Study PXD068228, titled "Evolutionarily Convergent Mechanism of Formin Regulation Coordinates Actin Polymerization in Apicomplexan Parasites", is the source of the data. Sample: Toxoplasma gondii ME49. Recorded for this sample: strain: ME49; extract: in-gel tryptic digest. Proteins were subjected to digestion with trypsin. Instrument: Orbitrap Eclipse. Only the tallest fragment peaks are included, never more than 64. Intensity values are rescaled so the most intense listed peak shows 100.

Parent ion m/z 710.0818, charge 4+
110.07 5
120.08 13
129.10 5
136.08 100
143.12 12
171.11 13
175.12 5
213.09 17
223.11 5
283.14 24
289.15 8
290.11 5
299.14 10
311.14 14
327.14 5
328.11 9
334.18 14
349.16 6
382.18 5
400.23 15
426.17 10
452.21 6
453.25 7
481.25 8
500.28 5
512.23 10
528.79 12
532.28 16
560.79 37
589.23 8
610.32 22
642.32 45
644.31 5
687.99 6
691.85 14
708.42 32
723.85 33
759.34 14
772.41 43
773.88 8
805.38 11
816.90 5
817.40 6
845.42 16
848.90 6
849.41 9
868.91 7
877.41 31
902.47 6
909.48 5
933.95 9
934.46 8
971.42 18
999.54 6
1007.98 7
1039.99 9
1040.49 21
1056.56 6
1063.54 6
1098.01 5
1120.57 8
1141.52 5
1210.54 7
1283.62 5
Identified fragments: y1 +R at 175.12, y3 +PQ at 400.23, y6 +PM[+15.9949]K at 772.41, y7 +H at 909.48, y9 +PG at 1063.54, y9++ at 532.28, y10 +G at 1120.57, y10++ at 560.79, y11 +Y at 1283.62, y11++ at 642.32, y12++ +Y at 723.85, y13++ +Y at 805.38, y14++ +S at 848.90, y15++ +G at 877.41, y16++ +I at 933.95, y18++ +PD at 1039.99, b2 +VA at 171.11, b3 +Y at 334.18, b4 +F at 481.25, b5 +Y at 644.31, b6 +D at 759.34, b8 +PD at 971.42, b10 +IG at 1141.52, y6-CH4SO at 708.42, y9-CH4SO++ at 500.28, y10-CH4SO++ at 528.79, y11-CH4SO++ at 610.32, y12-CH4SO++ at 691.85, y14-CH4SO++ at 816.90, y15-CH4SO++ at 845.42, y15-NH3++ at 868.91, b11-H2O at 1210.54, a2 at 143.12, a4 at 453.25, int. DP at 213.09, int. YF-CO at 283.14, int. YY-CO at 299.14, int. YF at 311.14, int. YY at 327.14, int. DPD at 328.11, int. AYF at 382.18, int. FYD at 426.17, int. YFYD at 589.23, imm. H at 110.07, imm. F at 120.08, imm. Y at 136.08, y14-CH4SO++ isotope at 817.40, y18++ isotope at 1040.49
Top candidate: VAYFYDPDIGSYYYGPGHPM[+15.9949]KPQR
Est. probability: 99%
Modifications: oxidation on M20; Molecular formula: C133H181N31O37S; Explained intensity: 88%; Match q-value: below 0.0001; Protein match: Histone deacetylase (HDAC3, A0A125YPH4); Protein's organism: Toxoplasma gondii; Precursor neutral mass: 2836.298 Da; Order taken from the database: V1-A2, P7-D8, P16-G17, P19-K21, P22-Q23